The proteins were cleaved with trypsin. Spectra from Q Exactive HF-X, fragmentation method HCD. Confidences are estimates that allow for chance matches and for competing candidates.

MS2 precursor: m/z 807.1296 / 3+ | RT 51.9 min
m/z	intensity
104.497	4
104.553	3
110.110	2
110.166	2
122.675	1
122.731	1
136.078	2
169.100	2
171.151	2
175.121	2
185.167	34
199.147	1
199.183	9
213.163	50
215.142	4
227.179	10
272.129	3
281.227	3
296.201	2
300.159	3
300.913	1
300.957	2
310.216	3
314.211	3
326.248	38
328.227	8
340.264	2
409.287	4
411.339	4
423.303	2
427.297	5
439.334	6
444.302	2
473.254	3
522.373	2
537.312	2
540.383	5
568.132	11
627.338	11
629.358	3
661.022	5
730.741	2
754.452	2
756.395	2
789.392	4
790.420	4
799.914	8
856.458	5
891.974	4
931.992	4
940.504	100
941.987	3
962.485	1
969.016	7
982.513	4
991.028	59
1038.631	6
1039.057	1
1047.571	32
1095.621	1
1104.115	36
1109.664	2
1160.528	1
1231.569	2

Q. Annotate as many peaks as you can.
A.
175.121,y1 +R
473.254,y4 +PNS
629.358,y5 +R
756.395,y13++
799.914,y14++ +S
856.458,y15++ +L
891.974,y16++ +A
940.504,y17++ +P
991.028,y18++ +T
1047.571,y19++ +I
1104.115,y20++ +L
213.163,b2 +VI
326.248,b3 +L
439.334,b4 +I
540.383,b5 +T
931.992,y17-NH3++
982.513,y18-NH3++
1039.057,y19-NH3++
522.373,b5-H2O
185.167,a2
411.339,a4
169.100,int. PA
199.183,int. IL-CO
215.142,int. IT
227.179,int. IL
310.216,int. LIT-H2O
328.227,int. LIT
340.264,int. ILI

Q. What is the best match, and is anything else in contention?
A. VILITPALSNQALQQAERPNSR 0.99